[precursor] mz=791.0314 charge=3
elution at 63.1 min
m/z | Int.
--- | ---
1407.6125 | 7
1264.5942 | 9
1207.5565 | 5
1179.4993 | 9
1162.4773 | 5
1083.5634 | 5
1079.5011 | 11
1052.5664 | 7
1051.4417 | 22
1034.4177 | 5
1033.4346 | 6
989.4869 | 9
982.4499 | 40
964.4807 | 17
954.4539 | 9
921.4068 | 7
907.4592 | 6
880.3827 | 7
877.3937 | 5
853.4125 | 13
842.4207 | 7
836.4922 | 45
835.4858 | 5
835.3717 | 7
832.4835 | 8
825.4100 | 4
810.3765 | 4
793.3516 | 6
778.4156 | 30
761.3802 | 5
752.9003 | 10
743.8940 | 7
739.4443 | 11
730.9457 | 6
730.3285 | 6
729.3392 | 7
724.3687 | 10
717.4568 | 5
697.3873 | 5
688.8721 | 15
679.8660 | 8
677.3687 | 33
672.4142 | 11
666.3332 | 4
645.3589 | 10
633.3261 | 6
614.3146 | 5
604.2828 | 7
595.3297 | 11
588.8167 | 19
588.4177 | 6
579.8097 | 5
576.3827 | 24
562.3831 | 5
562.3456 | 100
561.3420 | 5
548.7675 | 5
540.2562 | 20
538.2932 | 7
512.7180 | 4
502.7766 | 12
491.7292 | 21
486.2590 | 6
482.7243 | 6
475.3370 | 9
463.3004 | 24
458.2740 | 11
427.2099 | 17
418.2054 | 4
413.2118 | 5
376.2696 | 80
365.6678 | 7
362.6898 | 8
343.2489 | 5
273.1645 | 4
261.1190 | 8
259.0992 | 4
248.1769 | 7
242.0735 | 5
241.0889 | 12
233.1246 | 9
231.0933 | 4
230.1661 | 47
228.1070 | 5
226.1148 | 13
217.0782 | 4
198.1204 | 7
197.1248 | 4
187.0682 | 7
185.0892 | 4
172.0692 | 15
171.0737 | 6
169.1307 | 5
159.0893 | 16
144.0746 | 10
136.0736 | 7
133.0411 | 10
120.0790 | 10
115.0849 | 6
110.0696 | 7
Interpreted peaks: {"376.2696": "y1 +K[+229.1629]", "562.3456": "y2 +W", "677.3687": "y3 +D", "778.4156": "y4 +T", "907.4592": "y5 +E", "964.4807": "y6 +G", "1079.5011": "y7 +D", "540.2562": "y7^2", "172.0692": "b2 +NG", "259.0992": "b3 +S", "835.3717": "b7", "1051.4417": "b9 +TD", "1179.4993": "b10 +Q", "1407.6125": "b12 +LD", "273.1645": "y2-NH3^2", "761.3802": "y4-NH3", "241.0889": "b3-H2O", "242.0735": "b3-NH3", "1033.4346": "b9-H2O", "1034.4177": "b9-NH3", "1162.4773": "b10-NH3", "144.0746": "a2", "486.2590": "int. LRTD", "120.0790": "Imm-F", "133.0411": "Imm-C(cam)", "159.0893": "Imm-W", "230.1661": "intact tag"}
First choice: NGSC[+57.0215]FLRTDQLDGETDWK[+229.1629]
Estimated confidence: 99%
Modifications: carbamidomethylation on C4 and a TMT 6/10/11-plex tag on K18
Elemental formula: C98[13C]4H156N27[15N]O35S
Explained intensity: 44%
Cleavages seen: 12 of 17
Source protein: Probable phospholipid-transporting ATPase IIA (Atp9a, O70228)
Residues: 182-199

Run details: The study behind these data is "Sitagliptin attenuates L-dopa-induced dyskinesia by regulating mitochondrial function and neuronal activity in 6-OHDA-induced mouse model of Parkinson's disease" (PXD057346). Source species: Mus musculus. Conditions of this sample: run type: fraction series; material: striatum; mixed conditions: vehicle + L-dopa and sitagliptin + L-dopa; fraction: fraction 05. Proteins were subjected to digestion with trypsin. Measured on Orbitrap Exploris 240 (HCD).